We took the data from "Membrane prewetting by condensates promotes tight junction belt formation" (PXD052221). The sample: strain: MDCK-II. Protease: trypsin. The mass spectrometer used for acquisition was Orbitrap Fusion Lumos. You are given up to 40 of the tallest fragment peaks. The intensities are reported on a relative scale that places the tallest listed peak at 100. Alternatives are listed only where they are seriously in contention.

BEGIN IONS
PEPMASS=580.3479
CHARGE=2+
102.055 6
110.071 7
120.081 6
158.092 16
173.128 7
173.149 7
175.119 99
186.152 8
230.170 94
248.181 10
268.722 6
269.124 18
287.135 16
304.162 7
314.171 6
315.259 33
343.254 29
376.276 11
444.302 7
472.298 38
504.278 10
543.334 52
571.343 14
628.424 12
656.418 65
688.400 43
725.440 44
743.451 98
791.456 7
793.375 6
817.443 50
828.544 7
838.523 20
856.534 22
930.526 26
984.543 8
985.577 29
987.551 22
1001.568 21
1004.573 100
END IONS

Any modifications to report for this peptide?
Yes, it has a TMT 6/10/11-plex tag on the N-terminus.

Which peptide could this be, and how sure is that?
- [TMT6plex]-IEALSIER, 99%

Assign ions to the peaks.
immonium E	102.06
y1-NH3	158.09
y1	175.12
whole tag	230.17
y2-NH3	287.14
y2	304.16
int(EAL)	314.17
a1	315.26
b1	343.25
a2	444.30
b2	472.30
y4	504.28
b3	543.33
parent-H2O^2+	571.34
a4	628.42
b4	656.42
y6	688.40
b5-H2O	725.44
b5	743.45
y7	817.44
a6	828.54
b6-H2O	838.52
b6	856.53
b7	985.58